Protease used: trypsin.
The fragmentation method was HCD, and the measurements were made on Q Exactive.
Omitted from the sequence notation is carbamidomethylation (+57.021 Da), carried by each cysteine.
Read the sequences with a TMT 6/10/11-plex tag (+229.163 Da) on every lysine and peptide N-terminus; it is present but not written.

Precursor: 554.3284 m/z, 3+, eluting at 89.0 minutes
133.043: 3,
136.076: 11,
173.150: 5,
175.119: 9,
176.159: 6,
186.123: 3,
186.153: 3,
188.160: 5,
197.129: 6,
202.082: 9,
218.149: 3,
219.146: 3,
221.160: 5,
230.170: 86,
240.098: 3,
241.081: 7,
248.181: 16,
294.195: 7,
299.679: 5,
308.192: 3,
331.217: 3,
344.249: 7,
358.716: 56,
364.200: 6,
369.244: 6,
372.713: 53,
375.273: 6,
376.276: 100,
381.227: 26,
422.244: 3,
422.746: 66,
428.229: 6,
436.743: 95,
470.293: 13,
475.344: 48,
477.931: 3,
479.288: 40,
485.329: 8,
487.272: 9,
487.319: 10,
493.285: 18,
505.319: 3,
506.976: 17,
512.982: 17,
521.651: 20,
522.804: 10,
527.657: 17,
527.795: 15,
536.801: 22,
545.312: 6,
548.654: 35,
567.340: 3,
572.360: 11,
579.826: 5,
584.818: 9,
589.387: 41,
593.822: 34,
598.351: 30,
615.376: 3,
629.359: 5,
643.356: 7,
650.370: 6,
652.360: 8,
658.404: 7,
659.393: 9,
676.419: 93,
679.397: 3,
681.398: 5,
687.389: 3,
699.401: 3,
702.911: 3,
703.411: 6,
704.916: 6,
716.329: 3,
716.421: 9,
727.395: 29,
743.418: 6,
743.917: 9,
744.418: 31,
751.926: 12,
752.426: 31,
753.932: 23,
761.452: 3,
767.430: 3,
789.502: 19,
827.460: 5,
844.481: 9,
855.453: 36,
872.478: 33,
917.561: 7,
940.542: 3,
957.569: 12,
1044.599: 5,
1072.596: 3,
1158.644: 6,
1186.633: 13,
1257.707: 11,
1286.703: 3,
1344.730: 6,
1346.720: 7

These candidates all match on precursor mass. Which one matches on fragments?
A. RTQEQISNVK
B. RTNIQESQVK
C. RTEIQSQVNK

The answer is A.

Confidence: 0.99
Assigned peaks: 376.276 y1; 475.344 y2; 589.387 y3; 676.419 y4; 789.502 y5; 917.561 y6; 487.319 b2; 615.376 b3; 308.192 b3^2; 744.418 b4; 372.713 b4^2; 872.478 b5; 436.743 b5^2; 493.285 b6^2; 1072.596 b7; 536.801 b7^2; 1186.633 b8; 593.822 b8^2; 643.356 b9^2; 572.360 y3-17; 658.404 y4-18; 659.393 y4-17; 1257.707 y9-18; 629.359 y9-18^2; 470.293 b2-17; 598.351 b3-17; 299.679 b3-17^2; 727.395 b4-17; 364.200 b4-17^2; 855.453 b5-17; 428.229 b5-17^2; 527.795 b7-18^2; 584.818 b8-18^2; 716.421 a4; 844.481 a5; 1044.599 a7; 1158.644 a8; 548.654 parent-17^3; 202.082 int(SN); 230.170 whole tag